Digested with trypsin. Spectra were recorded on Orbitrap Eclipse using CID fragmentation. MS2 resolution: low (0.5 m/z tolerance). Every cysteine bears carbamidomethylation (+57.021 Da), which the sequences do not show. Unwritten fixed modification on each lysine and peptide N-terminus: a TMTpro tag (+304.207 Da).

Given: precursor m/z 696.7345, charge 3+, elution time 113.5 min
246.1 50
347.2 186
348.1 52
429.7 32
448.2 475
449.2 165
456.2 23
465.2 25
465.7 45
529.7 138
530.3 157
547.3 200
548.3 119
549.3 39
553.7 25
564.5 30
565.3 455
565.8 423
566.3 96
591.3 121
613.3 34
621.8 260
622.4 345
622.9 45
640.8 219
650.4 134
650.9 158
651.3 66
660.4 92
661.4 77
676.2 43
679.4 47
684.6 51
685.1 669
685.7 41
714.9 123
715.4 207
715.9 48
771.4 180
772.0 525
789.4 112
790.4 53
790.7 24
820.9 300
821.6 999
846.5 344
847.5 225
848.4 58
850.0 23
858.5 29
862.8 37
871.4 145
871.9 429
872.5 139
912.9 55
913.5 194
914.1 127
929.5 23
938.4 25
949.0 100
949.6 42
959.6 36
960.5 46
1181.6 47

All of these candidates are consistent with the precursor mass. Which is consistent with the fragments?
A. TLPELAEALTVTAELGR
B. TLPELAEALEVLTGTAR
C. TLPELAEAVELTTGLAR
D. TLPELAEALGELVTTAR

(D)
Matched b and y ion counts: 4 for A, 6 for B, 4 for C and 10 for D.

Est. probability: 0.99
Fragment annotation: y2 246.1, y3 347.2, y4 448.2, y5 547.3, y6 660.4, y7 789.4, y8 846.5, y9 959.6, b5 858.5, b6 929.5, b8++ 565.3, b9++ 622.4, b10++ 650.4, b11++ 715.4, b13++ 820.9, b14++ 871.9, y5-NH3 530.3, b12++ or y7-H2O 771.4, y4 isotope 449.2, y7 isotope 790.4, y8 isotope 847.5